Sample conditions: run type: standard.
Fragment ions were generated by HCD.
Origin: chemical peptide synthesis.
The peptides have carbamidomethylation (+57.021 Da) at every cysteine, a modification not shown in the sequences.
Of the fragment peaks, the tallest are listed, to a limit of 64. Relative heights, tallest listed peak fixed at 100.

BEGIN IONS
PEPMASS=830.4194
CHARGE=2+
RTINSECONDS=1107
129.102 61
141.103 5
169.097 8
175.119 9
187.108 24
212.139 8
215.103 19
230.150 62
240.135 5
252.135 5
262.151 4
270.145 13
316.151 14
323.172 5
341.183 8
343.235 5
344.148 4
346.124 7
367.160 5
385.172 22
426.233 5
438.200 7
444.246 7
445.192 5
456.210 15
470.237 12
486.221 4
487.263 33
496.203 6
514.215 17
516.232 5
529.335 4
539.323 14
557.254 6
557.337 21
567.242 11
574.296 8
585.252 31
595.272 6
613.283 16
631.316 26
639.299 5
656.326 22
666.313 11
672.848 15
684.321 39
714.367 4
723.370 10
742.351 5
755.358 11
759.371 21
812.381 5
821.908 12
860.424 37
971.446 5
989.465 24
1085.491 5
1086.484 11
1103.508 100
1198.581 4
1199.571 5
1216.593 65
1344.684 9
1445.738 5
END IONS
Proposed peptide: DVTKINETQGSPGASR [very high, 99%]
PTMs: none
Formula: C67H114N22O27
Calculated monoisotopic mass: 1658.8224 Da
Share of listed intensity explained: 59%
Backbone bonds with an ion: 12 of 15
Neutral mass: 1658.824 Da
Order taken from the database: D1-V2, P12-A14
Peak assignments: 175.119 -> y1, 187.108 -> a2, 212.139 -> internal TK-H2O, 215.103 -> b2, 230.150 -> internal TK, 262.151 -> y2, 316.151 -> b3, 343.235 -> internal TKI, 426.233 -> b4-H2O, 444.246 -> b4, 470.237 -> y5-NH3, 487.263 -> y5, 539.323 -> b5-H2O, 574.296 -> y6, 631.316 -> y7, 672.848 -> y13^2+, 714.367 -> y14-H2O^2+, 723.370 -> y14^2+, 742.351 -> y8-NH3, 759.371 -> y8, 821.908 -> precursor-NH3^2+, 860.424 -> y9, 989.465 -> y10, 1085.491 -> y11-H2O, 1086.484 -> y11-NH3, 1103.508 -> y11, 1198.581 -> y12-H2O, 1199.571 -> y12-NH3, 1216.593 -> y12, 1344.684 -> y13, 1445.738 -> y14